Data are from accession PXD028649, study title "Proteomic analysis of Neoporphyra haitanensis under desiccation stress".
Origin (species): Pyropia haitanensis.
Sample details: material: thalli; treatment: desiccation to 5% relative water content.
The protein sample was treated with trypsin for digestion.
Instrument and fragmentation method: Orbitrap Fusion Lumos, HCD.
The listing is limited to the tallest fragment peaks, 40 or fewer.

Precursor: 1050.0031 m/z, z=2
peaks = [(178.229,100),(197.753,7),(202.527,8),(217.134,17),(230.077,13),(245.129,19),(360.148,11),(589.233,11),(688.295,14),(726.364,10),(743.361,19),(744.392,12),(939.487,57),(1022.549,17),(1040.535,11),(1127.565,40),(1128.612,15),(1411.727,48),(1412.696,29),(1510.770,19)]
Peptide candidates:
1. NDDPFVGNLSTPVSTSSFSK (90%)
Modified residues: none
Formula: C91H139N23O34
Calculated monoisotopic mass: 2097.9855 Da
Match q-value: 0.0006
Precursor neutral mass: 2097.992 Da
Termini: one end was not made by the enzyme
Interpreted peaks: 217.13 (internal-PF-CO), 230.08 (b2), 245.13 (internal-PF), 589.23 (b5), 688.30 (b6), 743.36 (y7), 939.49 (y9), 1040.54 (y10), 1127.57 (y11), 1411.73 (y14), 1510.77 (y15)